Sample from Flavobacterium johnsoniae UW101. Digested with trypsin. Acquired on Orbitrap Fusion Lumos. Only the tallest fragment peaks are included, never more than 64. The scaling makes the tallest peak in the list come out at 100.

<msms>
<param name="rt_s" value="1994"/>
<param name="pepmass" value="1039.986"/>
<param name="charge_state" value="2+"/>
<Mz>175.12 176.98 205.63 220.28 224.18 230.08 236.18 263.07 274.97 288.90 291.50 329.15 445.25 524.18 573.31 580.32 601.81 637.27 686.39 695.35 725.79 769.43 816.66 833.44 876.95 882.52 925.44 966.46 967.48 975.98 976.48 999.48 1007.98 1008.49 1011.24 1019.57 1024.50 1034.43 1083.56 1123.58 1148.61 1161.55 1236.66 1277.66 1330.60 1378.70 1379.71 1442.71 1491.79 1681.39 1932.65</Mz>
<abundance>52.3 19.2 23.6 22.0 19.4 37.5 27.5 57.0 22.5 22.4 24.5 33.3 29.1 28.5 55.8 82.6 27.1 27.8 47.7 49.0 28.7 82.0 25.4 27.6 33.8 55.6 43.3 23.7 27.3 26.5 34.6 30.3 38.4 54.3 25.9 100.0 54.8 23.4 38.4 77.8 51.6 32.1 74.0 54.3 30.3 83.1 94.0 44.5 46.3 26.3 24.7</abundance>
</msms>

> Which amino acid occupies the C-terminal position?
Arginine [R].

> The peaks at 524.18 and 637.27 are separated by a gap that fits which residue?
They sit 113.09 apart, and that matches leucine or isoleucine (L/I) (residue mass 113.08).

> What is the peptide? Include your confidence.
1. M(ox)DFNLTEEHLM(ox)IQQAAR	0.99

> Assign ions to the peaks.
175.12 is y1 | 263.07 is b2 | 445.25 is y4 | 524.18 is b4 | 573.31 is y5 | 637.27 is b5 | 686.39 is y6 | 769.43 is y7-64 | 833.44 is y7 | 882.52 is y8-64 | 966.46 is y16^2 | 1007.98 is parent-64^2 | 1008.49 is parent-64^2 M+1 | 1019.57 is y9-64 | 1083.56 is y9 | 1148.61 is y10-64 | 1277.66 is y11-64 | 1378.70 is y12-64 | 1379.71 is y12-64 M+1 | 1442.71 is y12 | 1491.79 is y13-64

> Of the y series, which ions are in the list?
y1, y4, y5, y6, y7, y9, y12 and y16.